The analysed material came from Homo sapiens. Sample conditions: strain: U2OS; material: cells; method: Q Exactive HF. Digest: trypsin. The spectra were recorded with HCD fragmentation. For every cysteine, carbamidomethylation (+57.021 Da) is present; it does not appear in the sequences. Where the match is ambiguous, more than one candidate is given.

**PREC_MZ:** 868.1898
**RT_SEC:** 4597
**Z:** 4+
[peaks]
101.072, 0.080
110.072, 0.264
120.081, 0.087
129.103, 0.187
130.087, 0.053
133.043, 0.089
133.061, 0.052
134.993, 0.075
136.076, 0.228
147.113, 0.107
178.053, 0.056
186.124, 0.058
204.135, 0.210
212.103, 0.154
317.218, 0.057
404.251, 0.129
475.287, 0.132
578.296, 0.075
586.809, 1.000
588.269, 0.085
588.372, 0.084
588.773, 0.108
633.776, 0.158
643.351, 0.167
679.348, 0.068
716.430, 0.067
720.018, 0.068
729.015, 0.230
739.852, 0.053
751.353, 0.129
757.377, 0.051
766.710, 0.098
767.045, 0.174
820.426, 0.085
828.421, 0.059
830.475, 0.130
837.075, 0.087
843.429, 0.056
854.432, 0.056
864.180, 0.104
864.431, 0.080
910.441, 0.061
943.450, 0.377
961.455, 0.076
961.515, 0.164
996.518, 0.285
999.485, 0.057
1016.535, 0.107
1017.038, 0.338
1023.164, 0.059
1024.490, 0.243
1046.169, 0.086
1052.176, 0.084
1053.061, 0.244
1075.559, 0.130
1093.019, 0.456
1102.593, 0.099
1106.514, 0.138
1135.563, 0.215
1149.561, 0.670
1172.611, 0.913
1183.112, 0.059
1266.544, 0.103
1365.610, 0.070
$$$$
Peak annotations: y1 147.113, y2 204.135, y3 317.218, y4 404.251, y5 475.287, y6 588.372, y7 716.430, y8 830.475, y9 961.515, y10 1075.559, y11 1172.611, y11++ 586.809, y12++ 643.351, y18++ 996.518, y19++ 1053.061, y20++ 1102.593, b7 828.421, b8 943.450, b9 1106.514, b10 1266.544, b10++ 633.776, b11 1365.610, b12++ 739.852, b15++ 910.441, b17++ 1024.490, b18++ 1093.019, b18+++ 729.015, b19++ 1149.561, b19+++ 766.710, b21+++ 837.075, b24+++ 961.455, y1-H2O 129.103, y1-NH3 130.087, y2-H2O 186.124, y11-NH3++ 578.296, int(PN) 212.103, Imm-Q 101.072, Imm-H 110.072, Imm-C(cam) 133.043, Imm-Y 136.076, b19+++ iso1 767.045
Peptide: VERENLSDYCVLGQRPMHLPNMNQLASLGK
Match confidence: near certain, 99%
Elemental formula: C147H241N45O46S3 | Error: +6.8 ppm | Intensity explained: 79% | Cleavages seen: 20 of 29 | Species: Homo sapiens